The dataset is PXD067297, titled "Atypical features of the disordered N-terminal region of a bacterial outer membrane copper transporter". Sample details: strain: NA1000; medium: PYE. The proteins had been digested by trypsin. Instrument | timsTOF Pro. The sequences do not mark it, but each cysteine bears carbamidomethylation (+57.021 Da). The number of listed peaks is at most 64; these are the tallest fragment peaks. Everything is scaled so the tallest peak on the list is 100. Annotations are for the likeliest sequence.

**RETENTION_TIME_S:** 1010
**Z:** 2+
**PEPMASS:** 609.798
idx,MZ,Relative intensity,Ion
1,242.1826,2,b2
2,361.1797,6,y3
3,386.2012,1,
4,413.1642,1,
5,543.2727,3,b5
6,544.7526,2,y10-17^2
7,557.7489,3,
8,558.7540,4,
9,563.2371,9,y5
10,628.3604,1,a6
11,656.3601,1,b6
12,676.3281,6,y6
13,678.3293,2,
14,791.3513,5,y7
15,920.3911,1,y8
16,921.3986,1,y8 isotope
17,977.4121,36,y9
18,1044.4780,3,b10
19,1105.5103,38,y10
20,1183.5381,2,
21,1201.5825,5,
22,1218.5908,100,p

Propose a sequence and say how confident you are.
LKGEDLSDADR (prob. 99%)

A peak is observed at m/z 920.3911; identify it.
m/z 920.3911 is assigned as y8, that is, the last 8 residues (EDLSDADR), charge 1+.

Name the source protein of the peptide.
RNA polymerase sigma factor RpoD (rpoD, P52324), residues 272 to 282.